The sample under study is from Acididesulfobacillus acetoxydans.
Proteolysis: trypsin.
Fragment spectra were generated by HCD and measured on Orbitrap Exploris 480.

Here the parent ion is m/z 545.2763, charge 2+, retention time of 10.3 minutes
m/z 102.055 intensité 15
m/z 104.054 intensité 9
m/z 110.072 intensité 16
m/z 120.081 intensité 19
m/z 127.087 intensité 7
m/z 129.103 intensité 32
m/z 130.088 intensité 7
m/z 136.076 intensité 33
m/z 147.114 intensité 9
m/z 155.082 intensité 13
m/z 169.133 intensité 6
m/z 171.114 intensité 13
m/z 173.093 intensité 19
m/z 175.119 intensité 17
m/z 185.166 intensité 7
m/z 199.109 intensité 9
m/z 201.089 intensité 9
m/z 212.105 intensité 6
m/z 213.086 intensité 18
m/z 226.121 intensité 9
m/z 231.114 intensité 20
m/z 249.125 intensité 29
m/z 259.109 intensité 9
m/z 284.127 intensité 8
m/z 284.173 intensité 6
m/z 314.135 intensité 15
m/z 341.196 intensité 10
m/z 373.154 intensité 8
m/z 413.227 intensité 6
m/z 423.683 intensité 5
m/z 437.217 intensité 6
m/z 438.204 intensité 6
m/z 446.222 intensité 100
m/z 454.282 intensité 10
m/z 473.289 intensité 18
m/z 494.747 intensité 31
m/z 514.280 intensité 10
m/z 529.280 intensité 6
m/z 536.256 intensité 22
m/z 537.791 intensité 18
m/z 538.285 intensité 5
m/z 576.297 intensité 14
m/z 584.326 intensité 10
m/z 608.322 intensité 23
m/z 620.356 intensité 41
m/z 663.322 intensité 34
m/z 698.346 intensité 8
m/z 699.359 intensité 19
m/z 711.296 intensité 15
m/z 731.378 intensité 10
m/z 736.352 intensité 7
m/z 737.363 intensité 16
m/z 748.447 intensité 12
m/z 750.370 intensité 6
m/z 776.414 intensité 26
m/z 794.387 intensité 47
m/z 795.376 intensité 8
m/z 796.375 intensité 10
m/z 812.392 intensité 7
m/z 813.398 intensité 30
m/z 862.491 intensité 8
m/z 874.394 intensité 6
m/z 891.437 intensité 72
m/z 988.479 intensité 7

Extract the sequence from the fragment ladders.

For the precursor at m/z 545.2763 in charge state 2+, the neutral mass is 1088.538 Da.

y-ion ladder, read starting at the C-terminus, from H2O plus a proton (19.018):
y1 175.119: +156.101 = R
y3 413.227: +238.108 = perhaps H + T (order unknown)
y4 576.297: +163.070 = Y
y5 663.322: +87.025 = S
y6 776.414: +113.092 = L/I
y7 891.437: +115.023 = D
y8 988.479: +97.042 = P
Last y -> MH+ (whole peptide): 101.07 = T

Start at 1.007 (a proton) and follow the b series from the N-terminus:
b2 199.109: +198.102 = perhaps P + T (order unknown)
b3 314.135: +115.026 = D

So far the sequence reads TPDLSY<238.108>R, with masses in place of the unread parts. L stands for leucine or isoleucine, which have the same mass.

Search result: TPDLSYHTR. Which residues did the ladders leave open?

HT weighs 238.107, for the gap of 238.108.
Its calculated mass is 1088.525 Da, and the precursor gives 1088.538.

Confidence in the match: 99%
Fragment ions:
110.07 H immonium
136.08 Y immonium
171.11 a2+
175.12 y1+
199.11 b2+
213.09 int PD
314.14 b3+
413.23 y3+
437.22 y7-H2O++
446.22 y7++
494.75 y8++
576.30 y4+
663.32 y5+
776.41 y6+
796.38 b7-H2O+
891.44 y7+
988.48 y8+
Probable co-eluting peptide: EFNDELGHK (2+), giving y1+ 147.11, y2+ 284.17, y3+ 341.20, y4+ 454.28, y6+ 698.35, y7+ 812.39